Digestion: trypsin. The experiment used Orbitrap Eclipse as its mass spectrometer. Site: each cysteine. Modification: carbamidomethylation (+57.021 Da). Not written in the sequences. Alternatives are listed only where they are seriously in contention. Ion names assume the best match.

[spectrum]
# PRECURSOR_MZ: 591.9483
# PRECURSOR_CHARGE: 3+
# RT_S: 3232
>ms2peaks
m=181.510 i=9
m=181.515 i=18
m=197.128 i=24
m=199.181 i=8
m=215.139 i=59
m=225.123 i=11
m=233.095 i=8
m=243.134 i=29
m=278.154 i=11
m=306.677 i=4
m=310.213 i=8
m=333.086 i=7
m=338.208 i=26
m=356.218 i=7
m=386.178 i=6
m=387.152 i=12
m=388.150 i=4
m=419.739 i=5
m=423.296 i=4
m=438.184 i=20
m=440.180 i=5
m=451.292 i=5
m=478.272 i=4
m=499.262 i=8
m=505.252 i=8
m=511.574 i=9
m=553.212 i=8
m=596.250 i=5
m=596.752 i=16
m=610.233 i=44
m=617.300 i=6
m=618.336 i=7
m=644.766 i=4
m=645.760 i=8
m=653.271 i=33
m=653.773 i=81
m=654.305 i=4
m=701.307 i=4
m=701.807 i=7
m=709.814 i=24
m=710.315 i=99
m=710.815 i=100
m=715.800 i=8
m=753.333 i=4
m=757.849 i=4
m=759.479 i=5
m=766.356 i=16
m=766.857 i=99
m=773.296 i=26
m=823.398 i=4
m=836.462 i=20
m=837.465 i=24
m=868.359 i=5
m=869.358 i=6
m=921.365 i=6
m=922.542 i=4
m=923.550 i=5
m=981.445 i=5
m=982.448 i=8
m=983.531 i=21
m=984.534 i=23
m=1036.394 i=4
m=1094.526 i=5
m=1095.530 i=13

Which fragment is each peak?
y2+ +MK (278.154) | y3+ +C (438.184) | y4+ +D (553.212) | y5+ +G (610.233) | y6+ +Y (773.296) | y6++ (387.152) | y9++ +RDF (596.250) | y10++ +N (653.271) | y11++ +L (709.814) | y12++ +L (766.356) | b2+ +EL (243.134) | b3+ +L (356.218) | y11-NH3++ (701.307) | y12-NH3++ (757.849) | b2-H2O+ (225.123) | b3-H2O+ (338.208) | b4-H2O+ (451.292) | b7-H2O+ (836.462) | b8-H2O+ (983.531) | a2+ (215.139) | int(GDC) (333.086) | int(NRD) (386.178) | int(LNRD) (499.262) | y11-NH3++ M+1 (701.807) | b8-H2O+ M+1 (984.534)

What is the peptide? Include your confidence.
ELLLNRDFYGDCMK
Confidence in the match: 99%